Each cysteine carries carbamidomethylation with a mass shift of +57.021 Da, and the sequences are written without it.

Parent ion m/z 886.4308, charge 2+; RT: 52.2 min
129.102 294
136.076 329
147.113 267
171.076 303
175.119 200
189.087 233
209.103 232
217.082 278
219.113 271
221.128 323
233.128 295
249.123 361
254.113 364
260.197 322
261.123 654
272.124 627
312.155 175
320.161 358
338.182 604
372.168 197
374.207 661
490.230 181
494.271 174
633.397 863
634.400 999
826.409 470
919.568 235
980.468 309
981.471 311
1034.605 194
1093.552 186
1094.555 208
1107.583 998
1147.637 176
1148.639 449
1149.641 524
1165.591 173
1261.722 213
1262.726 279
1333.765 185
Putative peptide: ASLDDYPLAPYLDYR (probable)
Modifications: none
Precursor error: +0.3 ppm
Intensity explained: 18%
Backbone bonds with an ion: 4 of 14
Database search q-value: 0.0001
Source protein: Soluble lytic murein transglycosylase (slt, B6EGC8)
Residues: 55-69
Observed mass: 1770.847 Da
Peak labels:
129.102 294 n/a
136.076 329 Y immonium
147.113 267 n/a
171.076 303 n/a
175.119 200 y1
189.087 233 n/a
209.103 232 n/a
217.082 278 n/a
219.113 271 n/a
221.128 323 n/a
233.128 295 n/a
249.123 361 n/a
254.113 364 n/a
260.197 322 n/a
261.123 654 n/a
272.124 627 n/a
312.155 175 n/a
320.161 358 n/a
338.182 604 y2
372.168 197 n/a
374.207 661 n/a
490.230 181 n/a
494.271 174 n/a
633.397 863 n/a
634.400 999 n/a
826.409 470 y6
919.568 235 n/a
980.468 309 n/a
981.471 311 n/a
1034.605 194 n/a
1093.552 186 n/a
1094.555 208 n/a
1107.583 998 y9
1147.637 176 n/a
1148.639 449 n/a
1149.641 524 n/a
1165.591 173 n/a
1261.722 213 n/a
1262.726 279 n/a
1333.765 185 n/a

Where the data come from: The biological source of the sample is Aliivibrio salmonicida LFI1238. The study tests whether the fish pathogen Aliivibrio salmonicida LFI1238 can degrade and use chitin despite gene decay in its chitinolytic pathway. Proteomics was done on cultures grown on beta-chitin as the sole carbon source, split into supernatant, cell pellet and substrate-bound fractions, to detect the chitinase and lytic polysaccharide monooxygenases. Sample conditions: strain: LFI1238; medium: minimal medium with 1% beta-chitin as sole carbon source; time: mid-exponential phase. Digested with trypsin. Run on Q Exactive, fragmented with HCD.